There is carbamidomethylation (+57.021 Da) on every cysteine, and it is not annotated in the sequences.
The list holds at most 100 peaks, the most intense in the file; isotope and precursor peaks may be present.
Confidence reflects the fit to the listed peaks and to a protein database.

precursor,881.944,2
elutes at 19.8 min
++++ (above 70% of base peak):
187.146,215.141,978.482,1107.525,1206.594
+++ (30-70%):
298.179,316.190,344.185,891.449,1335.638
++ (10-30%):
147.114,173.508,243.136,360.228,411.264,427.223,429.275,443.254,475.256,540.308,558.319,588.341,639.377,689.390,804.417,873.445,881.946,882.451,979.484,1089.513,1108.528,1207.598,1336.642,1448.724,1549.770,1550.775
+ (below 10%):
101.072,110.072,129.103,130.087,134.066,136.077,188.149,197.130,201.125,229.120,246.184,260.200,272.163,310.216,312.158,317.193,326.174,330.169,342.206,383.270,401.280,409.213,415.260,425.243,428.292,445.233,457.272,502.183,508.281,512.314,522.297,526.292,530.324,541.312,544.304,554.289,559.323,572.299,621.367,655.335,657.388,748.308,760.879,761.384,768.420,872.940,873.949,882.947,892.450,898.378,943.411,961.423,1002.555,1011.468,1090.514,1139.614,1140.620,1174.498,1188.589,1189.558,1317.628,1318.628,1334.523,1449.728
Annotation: 110.072 H immonium; 129.103 y1-H2O; 130.087 y1-NH3; 136.077 Y immonium; 147.114 y1; 215.141 a2; 243.136 b2; 260.200 y2; 312.158 b3-H2O; 330.169 b3; 760.879 y14 2+; 761.384 y14 2+ isotope; 872.940 precursor-H2O 2+; 873.445 precursor-H2O 2+ isotope; 873.949 precursor-H2O 2+ 2nd isotope; 881.946 precursor 2+; 882.451 precursor 2+ isotope; 882.947 precursor 2+ 2nd isotope; 1002.555 y10; 1139.614 y11; 1140.620 y11 isotope; 1317.628 b12; 1318.628 b12 isotope
Possible peptides:
1. EISYMHSEGVLAGELK - 0.90
Molecular formula: C77H123N19O26S | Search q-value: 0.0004 | Organism: Saccharomyces cerevisiae | Observed mass: 1761.873 Da

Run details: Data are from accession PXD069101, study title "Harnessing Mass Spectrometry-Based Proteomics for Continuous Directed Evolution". Derived from Saccharomyces cerevisiae. Experimental condition: method: nano C18 LC, Orbitrap Fusion DDA, label-free. Protein cleavage by trypsin. Precursors were fragmented using HCD.